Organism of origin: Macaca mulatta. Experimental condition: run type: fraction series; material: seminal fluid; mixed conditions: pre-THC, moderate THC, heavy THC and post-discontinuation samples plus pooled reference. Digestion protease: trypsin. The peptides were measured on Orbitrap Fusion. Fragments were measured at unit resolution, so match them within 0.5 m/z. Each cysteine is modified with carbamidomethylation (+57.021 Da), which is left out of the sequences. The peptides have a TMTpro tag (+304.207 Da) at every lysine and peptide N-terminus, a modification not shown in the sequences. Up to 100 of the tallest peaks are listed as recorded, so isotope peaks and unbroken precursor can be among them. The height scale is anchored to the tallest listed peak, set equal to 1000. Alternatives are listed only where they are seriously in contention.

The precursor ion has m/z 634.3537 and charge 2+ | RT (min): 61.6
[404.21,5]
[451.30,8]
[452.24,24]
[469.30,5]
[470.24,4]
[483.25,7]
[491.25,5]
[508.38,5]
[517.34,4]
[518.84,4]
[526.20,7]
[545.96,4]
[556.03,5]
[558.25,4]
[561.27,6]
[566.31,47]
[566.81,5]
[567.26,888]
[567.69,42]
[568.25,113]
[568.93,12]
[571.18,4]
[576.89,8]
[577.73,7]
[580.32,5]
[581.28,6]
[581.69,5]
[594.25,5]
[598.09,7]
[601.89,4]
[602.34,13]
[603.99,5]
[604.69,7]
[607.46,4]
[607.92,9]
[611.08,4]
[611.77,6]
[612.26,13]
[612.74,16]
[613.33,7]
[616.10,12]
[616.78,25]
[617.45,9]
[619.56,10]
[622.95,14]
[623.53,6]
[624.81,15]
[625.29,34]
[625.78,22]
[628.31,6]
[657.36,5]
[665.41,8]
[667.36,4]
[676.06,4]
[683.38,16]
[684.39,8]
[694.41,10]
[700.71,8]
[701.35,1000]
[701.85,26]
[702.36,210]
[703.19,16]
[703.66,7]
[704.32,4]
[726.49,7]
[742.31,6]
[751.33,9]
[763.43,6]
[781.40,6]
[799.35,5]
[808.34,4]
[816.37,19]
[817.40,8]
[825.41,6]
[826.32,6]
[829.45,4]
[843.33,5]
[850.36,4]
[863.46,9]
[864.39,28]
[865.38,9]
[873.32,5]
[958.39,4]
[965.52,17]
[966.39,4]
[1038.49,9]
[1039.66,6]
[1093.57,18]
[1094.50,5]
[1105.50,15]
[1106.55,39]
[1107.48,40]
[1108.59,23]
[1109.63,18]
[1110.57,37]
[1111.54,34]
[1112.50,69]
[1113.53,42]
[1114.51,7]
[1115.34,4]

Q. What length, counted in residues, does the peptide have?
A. The peptide has 8 residues.

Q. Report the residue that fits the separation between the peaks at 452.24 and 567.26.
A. Gap of 115.02 observed, consistent with residue mass 115.03 for aspartate (D).

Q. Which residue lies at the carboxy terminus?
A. That is arginine (R).

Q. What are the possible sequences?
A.
- FDPSLTQR (prob. 99%)

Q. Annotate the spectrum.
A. 452.24 [b1], 567.26 [b2], 625.29 [precursor-H2O^2], 701.35 [y6], 864.39 [b5], 865.38 [b5 M+1]

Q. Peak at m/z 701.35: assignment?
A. Identity of m/z 701.35: y6 - the last 6 residues (PSLTQR), charge 1+.

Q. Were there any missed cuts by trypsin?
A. No, none.